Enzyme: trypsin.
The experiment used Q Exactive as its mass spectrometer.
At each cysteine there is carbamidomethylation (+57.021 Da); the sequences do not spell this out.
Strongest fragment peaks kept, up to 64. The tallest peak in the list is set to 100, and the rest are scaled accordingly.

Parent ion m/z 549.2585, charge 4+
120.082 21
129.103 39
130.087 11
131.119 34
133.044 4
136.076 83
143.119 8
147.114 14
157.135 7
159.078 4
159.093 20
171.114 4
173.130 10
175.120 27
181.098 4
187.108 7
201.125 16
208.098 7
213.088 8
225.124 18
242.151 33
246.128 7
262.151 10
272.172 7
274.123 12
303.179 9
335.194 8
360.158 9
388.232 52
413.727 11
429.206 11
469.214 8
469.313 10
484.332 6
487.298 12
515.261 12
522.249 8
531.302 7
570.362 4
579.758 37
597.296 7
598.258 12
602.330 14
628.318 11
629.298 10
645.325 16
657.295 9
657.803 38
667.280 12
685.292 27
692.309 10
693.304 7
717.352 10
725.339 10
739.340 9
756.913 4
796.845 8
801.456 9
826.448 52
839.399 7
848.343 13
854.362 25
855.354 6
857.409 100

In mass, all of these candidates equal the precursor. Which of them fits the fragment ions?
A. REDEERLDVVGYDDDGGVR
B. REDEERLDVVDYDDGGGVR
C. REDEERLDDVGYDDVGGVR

Answer: C, REDEERLDDVGYDDVGGVR.

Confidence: confident, 99%
Ion assignments: Y immonium = 136.076, y1 = 175.120, y4 = 388.232, y9 2+ = 469.214, y5 = 487.298, b8 2+ = 522.249, b9 2+ = 579.758, y6 = 602.330, b10 2+ = 629.298, b11 2+ = 657.803, y7 = 717.352, b12 2+ = 739.340, b13 2+ = 796.845, b14 2+ = 854.362